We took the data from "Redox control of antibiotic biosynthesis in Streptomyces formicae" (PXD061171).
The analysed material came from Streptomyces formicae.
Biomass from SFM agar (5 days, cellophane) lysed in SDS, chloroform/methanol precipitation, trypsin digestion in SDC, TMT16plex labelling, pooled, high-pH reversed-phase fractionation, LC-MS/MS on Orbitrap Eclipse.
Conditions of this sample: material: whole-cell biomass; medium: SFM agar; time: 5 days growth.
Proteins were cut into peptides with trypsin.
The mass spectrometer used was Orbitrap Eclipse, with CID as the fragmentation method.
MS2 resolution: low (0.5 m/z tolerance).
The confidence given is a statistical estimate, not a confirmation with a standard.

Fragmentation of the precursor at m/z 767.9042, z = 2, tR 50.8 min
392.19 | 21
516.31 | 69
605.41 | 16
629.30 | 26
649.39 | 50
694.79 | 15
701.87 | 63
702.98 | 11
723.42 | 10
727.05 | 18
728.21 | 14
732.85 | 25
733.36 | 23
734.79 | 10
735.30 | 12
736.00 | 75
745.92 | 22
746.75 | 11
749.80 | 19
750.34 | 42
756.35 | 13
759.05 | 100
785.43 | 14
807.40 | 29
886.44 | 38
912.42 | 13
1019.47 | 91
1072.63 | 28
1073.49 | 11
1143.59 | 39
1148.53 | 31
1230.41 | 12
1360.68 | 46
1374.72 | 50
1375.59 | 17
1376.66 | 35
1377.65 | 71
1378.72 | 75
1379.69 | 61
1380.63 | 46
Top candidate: (+304.21)-SAGETGPDELVR (prob. 0.99)
PTMs: a TMTpro tag on the N-terminus
Precursor mass error: -1.4 ppm
Intensity explained: 46%
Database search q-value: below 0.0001
Protein: Ribosomal RNA small subunit methyltransferase I (rsmI, A0A291Q9S1)
Protein positions: 235-246
Organism: Streptomyces formicae
Residues whose order the peaks leave open: G3-E4, P7-D8, L10-V11
Ions assigned:
392.19	b1
516.31	y4
649.39	b4
733.36	b5-NH3
750.34	b5
759.05	prec-H2O++
785.43	y7
807.40	b6
886.44	y8
1019.47	b8
1072.63	y10
1073.49	y10 iso1
1143.59	y11
1148.53	b9
1360.68	b11